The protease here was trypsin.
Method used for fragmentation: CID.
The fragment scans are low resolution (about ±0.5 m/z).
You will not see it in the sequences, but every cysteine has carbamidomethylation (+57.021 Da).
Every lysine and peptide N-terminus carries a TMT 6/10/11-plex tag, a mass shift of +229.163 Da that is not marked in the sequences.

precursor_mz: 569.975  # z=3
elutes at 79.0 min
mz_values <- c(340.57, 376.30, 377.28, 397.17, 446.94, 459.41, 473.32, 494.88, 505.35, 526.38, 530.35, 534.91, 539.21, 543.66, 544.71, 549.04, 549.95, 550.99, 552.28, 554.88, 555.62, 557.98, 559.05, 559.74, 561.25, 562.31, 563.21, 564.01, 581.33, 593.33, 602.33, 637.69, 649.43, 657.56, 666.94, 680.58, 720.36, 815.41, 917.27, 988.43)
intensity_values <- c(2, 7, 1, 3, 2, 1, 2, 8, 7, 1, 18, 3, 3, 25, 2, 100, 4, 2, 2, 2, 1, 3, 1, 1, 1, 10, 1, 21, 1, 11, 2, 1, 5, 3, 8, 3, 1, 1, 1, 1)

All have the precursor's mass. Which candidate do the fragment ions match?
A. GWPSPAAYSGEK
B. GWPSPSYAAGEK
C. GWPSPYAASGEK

Best fit: C

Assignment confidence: very high
What each peak is: 564.01: precursor-H2O(3+), 530.35: b8(2+), 593.33: b10-H2O(2+), 562.31: y3, 666.94: b11(2+), 494.88: b7(2+), 376.30: y1, 505.35: y2, 649.43: y4, 602.33: b10(2+), 473.32: b2, 377.28: y1 iso1, 563.21: y3 iso1